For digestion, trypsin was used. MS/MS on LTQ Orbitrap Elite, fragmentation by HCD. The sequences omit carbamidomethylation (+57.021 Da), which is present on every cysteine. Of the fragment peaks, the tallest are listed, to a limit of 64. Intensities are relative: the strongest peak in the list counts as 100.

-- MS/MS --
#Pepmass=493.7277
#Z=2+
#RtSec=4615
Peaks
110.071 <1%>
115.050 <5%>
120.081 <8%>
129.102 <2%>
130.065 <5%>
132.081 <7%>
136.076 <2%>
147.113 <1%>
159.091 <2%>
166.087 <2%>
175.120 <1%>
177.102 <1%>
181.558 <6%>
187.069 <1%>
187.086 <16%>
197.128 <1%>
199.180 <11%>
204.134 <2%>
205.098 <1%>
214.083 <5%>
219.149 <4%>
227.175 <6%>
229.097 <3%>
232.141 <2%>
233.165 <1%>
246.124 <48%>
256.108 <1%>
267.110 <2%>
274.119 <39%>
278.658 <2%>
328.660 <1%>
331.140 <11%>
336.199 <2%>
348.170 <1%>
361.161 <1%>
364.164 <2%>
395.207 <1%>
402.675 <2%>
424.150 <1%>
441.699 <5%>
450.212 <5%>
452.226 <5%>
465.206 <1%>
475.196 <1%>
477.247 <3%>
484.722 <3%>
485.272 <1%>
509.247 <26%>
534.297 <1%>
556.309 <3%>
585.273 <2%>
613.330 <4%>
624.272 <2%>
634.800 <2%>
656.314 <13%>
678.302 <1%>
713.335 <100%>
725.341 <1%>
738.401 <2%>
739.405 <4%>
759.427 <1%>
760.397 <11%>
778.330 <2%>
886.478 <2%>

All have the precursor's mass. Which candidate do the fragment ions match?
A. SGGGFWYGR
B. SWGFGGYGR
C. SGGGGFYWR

B - SWGFGGYGR.

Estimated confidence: 99%
Fragment assignments:
175.120  y1
232.141  y2
395.207  y3
452.226  y4
509.247  y5
656.314  y6
328.660  y6(2+)
713.335  y7
450.212  y8(2+)
274.119  b2
331.140  b3
441.699  y8-NH3(2+)
256.108  b2-H2O
246.124  a2
484.722  precursor-H2O(2+)
115.050  internal GG
177.102  internal GF-CO
205.098  internal GF
120.081  imm. F
136.076  imm. Y
159.091  imm. W